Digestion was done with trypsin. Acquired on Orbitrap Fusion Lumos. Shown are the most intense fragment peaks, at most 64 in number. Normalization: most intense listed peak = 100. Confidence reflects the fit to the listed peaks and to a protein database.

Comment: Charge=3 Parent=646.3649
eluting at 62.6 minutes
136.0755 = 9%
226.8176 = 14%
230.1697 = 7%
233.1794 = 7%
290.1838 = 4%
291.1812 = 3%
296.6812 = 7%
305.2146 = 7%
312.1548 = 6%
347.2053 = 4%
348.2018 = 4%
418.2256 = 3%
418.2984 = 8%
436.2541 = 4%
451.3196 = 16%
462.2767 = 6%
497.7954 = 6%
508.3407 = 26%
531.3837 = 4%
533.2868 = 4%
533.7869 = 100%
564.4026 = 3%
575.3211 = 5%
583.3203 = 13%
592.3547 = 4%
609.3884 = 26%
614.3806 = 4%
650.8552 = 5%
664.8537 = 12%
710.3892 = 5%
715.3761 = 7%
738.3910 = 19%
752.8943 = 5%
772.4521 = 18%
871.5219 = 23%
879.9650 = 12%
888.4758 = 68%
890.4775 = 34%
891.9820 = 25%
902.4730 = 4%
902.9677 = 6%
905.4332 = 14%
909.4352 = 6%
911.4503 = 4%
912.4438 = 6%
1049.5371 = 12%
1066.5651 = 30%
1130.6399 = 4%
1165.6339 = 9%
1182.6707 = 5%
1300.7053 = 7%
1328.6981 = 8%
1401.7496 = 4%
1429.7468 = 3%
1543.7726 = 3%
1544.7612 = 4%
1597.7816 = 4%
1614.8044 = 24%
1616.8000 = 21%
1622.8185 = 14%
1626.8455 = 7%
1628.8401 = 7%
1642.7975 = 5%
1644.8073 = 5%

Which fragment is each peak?
533.7869 b6++
1066.5651 b6
609.3884 y3
508.3407 y2
871.5219 y5
738.3910 b3-NH3
772.4521 y4
451.3196 y1
583.3203 b7++
1049.5371 b6-NH3
664.8537 b8++
136.0755 Imm-Y
1165.6339 b7
1328.6981 b8
715.3761 b9++
296.6812 b2++
305.2146 cleaved tag
1300.7053 a8
312.1548 int. PVD
1182.6707 y8
1401.7496 a9
436.2541 b1
592.3547 b2
1429.7468 b9
418.2256 b4-NH3++

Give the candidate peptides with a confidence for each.
* [+304.2071]-MRYPVDVYTGK[+304.2071] (confidence 99%)

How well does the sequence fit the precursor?
m/z calculated: 646.3652. Resulting error: -0.5 ppm.

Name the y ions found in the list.
y1, y2, y3, y4, y5 and y8.

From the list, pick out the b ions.
b1, b2, b6, b7, b8 and b9.

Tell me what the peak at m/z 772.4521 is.
m/z: 772.4521 | Ion: y4 | Description: the last 4 residues (YTGK), charge 1+